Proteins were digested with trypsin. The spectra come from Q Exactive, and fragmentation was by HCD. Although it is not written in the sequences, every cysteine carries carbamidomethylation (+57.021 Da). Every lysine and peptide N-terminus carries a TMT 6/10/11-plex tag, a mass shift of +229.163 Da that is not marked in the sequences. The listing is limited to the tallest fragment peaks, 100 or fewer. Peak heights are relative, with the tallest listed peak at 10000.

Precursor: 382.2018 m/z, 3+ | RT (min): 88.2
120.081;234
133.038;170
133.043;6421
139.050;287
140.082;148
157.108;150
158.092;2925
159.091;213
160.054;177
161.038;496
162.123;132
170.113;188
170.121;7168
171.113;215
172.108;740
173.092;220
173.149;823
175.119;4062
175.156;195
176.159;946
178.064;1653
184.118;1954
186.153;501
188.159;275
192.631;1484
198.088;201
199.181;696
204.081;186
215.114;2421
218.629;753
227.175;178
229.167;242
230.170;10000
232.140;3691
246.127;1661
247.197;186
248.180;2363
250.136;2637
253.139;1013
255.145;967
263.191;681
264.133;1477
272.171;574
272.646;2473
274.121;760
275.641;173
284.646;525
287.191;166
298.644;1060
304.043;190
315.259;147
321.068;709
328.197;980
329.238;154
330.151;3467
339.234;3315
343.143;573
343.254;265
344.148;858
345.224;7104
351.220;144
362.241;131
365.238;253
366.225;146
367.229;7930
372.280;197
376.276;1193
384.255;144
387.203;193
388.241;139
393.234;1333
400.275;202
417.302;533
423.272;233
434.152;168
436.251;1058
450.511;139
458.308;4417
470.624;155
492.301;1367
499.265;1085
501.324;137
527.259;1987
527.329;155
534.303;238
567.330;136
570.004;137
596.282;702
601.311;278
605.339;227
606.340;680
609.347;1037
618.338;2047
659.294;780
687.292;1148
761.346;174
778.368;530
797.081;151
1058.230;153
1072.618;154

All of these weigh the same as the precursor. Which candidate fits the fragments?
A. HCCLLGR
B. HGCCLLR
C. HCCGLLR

A, i.e. HCCLLGR.

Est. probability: 99%
Matched peaks:
133.043: imm. C(cam)
157.108: y1-H2O
158.092: y1-NH3
171.113: int. LG
175.119: y1
184.118: b1²⁺
199.181: int. LL-CO
215.114: y2-NH3
227.175: int. LL
230.170: whole tag
232.140: y2
246.127: int. CL-CO
264.133: b2²⁺
274.121: int. CL
321.068: int. CC
328.197: y3-NH3
339.234: a1
344.148: b3²⁺
345.224: y3
367.229: b1
387.203: int. CLL
434.152: int. CCL
458.308: y4
499.265: a2
527.259: b2
601.311: y5-NH3
618.338: y5
659.294: a3
687.292: b3
761.346: y6-NH3
778.368: y6